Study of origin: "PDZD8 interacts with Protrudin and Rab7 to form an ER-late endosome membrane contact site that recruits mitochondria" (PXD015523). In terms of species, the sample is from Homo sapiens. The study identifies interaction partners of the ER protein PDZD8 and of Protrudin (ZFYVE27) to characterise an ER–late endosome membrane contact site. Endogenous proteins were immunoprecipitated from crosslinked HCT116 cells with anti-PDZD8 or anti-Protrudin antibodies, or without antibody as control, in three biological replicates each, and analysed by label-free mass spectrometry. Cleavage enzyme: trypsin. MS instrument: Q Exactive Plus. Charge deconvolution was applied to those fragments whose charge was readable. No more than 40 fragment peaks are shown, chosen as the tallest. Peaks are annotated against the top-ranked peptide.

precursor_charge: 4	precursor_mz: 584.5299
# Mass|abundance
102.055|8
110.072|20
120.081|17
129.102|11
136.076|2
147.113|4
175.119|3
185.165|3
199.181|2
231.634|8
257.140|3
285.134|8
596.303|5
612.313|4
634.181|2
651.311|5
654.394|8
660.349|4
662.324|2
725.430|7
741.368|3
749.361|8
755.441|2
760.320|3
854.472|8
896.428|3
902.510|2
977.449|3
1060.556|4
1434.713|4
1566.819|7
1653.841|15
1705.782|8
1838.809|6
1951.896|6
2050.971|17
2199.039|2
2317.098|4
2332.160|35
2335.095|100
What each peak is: 2335.095 [precursor], 110.072 [immonium H], 120.081 [immonium F], 2050.971 [y16], 1705.782 [y13-H2O], 231.634 [y3 2+], 102.055 [immonium E], 285.134 [b2], 1951.896 [y15], 1838.809 [y14], 596.303 [y9 2+], 651.311 [y15 3+], 612.313 [b5], 660.349 [y10 2+], 1434.713 [y11], 1060.556 [y8], 257.140 [a2], 175.119 [y1]
First choice: HFVLDEC(+57.02)DKMLEQLDMRR
Certainty: almost certain
Modifications: carbamidomethylation on C7
Molecular formula: C98H159N29O31S3
Calculated mass: 2334.0919 Da
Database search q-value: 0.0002
Source protein: ATP-dependent RNA helicase DDX39A (DDX39A, O00148)
Position in protein: 191-208
Observed mass: 2334.090 Da